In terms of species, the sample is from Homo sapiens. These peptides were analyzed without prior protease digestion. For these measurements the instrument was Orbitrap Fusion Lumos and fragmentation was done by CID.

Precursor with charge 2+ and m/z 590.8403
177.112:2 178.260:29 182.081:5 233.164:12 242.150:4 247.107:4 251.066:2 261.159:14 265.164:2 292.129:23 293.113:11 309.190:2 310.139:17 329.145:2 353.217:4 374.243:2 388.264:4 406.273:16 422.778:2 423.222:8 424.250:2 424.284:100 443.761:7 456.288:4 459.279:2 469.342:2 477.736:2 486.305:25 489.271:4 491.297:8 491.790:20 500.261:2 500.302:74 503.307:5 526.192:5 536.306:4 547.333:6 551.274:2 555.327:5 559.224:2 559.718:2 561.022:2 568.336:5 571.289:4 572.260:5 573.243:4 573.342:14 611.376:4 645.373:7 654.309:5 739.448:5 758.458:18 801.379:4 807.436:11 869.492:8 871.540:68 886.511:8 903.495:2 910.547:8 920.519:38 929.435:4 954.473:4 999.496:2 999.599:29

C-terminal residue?
Residue: tyrosine (Y).

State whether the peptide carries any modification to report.
No, nothing to report.

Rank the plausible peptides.
FLLDRLLQY
Confidence in the match: near certain
Competing matches: none

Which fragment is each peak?
182.081 y1
233.164 a2
242.150 internal LQ
261.159 b2
292.129 y2-H2O
293.113 y2-NH3
310.139 y2
374.243 b3
423.222 y3
489.271 b4
491.297 b8-H2O²⁺
491.790 b8-NH3²⁺
500.302 b8²⁺
536.306 y4
645.373 b5
758.458 b6
807.436 y6
871.540 b7
903.495 y7-NH3
920.519 y7
999.599 b8

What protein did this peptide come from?
INO80 complex subunit E (INO80E, Q8NBZ0), residues 52 to 60.

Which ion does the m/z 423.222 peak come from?
mz=423.222; ion=y3; description=the last 3 residues (LQY), charge 1+

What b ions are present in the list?
b2, b3, b4, b5, b6, b7 and b8.